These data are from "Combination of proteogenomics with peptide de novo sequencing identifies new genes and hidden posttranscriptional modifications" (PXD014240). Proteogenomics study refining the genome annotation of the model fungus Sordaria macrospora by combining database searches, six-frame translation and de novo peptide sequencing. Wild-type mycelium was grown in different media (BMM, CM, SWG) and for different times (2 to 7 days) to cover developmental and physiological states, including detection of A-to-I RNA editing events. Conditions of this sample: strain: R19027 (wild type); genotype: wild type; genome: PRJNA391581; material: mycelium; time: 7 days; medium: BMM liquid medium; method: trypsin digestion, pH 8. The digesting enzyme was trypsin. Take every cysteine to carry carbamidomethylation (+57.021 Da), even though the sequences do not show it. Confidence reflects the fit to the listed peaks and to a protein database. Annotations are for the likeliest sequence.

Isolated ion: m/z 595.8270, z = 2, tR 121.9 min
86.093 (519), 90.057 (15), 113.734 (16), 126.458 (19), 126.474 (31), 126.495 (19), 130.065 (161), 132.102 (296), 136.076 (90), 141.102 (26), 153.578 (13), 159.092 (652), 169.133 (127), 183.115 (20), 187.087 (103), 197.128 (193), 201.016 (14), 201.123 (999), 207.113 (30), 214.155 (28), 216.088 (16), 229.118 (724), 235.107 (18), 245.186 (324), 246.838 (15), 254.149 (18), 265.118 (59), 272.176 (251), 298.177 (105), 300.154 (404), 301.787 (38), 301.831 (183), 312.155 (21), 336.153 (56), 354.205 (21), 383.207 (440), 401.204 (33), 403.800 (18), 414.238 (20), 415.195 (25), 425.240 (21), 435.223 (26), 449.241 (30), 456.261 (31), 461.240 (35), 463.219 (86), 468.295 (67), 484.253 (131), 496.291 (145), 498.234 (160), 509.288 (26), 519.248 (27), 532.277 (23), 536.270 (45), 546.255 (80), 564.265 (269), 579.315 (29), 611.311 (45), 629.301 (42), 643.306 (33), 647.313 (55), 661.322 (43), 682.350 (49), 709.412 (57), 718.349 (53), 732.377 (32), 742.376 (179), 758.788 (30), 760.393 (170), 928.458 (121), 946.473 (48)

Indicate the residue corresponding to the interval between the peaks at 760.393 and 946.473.
Observed 186.080, residue mass 186.079, matched to tryptophan (W).

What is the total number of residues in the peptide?
10 residues long.

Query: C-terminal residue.
Leucine or isoleucine (L/I)

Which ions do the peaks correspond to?
201.123 a2 | 229.118 b2 | 159.092 W immonium | 383.207 internal PVW | 300.154 b3 | 245.186 y2 | 132.102 y1 | 564.265 b5 | 197.128 internal PV | 742.376 b7-H2O | 760.393 b7 | 496.291 internal PVWI | 484.253 internal TPVW | 169.133 internal PV-CO | 928.458 b8-H2O | 298.177 internal TPV | 136.076 Y immonium | 463.219 b4 | 546.255 b5-H2O | 265.118 internal YT | 336.153 internal AYT | 946.473 b8 | 536.270 a5 | 661.322 b6 | 461.240 internal YTPV | 643.306 b6-H2O | 449.241 internal LAYT | 207.113 internal AY-CO | 435.223 a4 | 235.107 internal AY

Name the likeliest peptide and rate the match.
DLAYTPVWIL
Confidence: secure

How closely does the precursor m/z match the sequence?
m/z calculated: 595.8264. Resulting error: +1.0 ppm.

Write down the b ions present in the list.
b2, b3, b4, b5, b6, b7 and b8.

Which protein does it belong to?
Pirin (SMACR_08247, A0A8S8ZRB2), residues 263 to 272.